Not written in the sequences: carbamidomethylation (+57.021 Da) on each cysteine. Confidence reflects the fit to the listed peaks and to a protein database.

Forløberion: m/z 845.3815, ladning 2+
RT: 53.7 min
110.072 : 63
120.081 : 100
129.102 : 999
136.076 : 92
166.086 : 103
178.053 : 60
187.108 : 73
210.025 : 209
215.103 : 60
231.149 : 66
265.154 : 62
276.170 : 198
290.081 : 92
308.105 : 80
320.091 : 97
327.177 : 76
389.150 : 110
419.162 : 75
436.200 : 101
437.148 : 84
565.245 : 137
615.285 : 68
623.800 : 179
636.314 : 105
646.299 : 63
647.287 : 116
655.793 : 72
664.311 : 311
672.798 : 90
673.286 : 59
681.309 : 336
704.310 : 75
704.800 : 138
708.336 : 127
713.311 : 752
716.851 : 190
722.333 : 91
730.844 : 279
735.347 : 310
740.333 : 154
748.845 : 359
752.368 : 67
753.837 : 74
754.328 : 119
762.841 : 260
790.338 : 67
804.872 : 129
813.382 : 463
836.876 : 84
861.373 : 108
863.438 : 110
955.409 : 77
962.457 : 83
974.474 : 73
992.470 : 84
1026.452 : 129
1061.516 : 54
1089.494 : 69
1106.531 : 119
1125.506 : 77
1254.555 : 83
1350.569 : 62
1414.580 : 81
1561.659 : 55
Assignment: KFCEVAKENGM[Oxidation]DVF
Confidence: 99%
Modified residues: oxidation on M11
Calculated monoisotopic mass: 1688.7538 Da
Precursor error: -3.2 ppm
Matched intensity: 57%
Cleavages seen: 12 of 13
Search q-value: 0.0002
Observed mass: 1688.748 Da
Order taken from the database: G10-M11
Fragment matches:
- imm F, 120.081
- y1, 166.086
- internal-DV-CO, 187.108
- internal-DV, 215.103
- y2, 265.154
- b2, 276.170
- internal-CE, 290.081
- internal-FC, 308.105
- internal-GM[Oxidation]D, 320.091
- internal-CEV, 389.150
- b3, 436.200
- internal-FCE, 437.148
- b4, 565.245
- a5, 636.314
- b5-H2O, 646.299
- b5-NH3, 647.287
- b11++, 655.793
- b5, 664.311
- b12-H2O++, 704.310
- b12-NH3++, 704.800
- b12++, 713.311
- b6, 735.347
- b13-H2O++, 753.837
- b13-NH3++, 754.328
- b13++, 762.841
- precursor-CH4SO++, 813.382
- precursor-NH3++, 836.876
- b7, 863.438
- y8, 955.409
- y9-CH4SO, 962.457
- b8-H2O, 974.474
- b8, 992.470
- y9, 1026.452
- y10-CH4SO, 1061.516
- b9-NH3, 1089.494
- b9, 1106.531
- y10, 1125.506
- y11, 1254.555
- y12, 1414.580
- y13, 1561.659

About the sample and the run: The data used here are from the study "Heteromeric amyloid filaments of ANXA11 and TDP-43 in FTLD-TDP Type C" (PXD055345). Species of origin: Homo sapiens. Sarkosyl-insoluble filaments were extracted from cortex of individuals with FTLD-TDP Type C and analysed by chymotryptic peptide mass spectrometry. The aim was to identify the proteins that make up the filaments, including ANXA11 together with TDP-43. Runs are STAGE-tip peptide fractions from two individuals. Sample conditions: material: prefrontal cortex, sarkosyl-insoluble filament extract; clinical group: FTLD-TDP type C; extract: sarkosyl-insoluble, chymotrypsin digest; fraction: 2. The protease used was chymotrypsin. Tandem mass spectra were obtained on Q Exactive Plus by means of HCD fragmentation.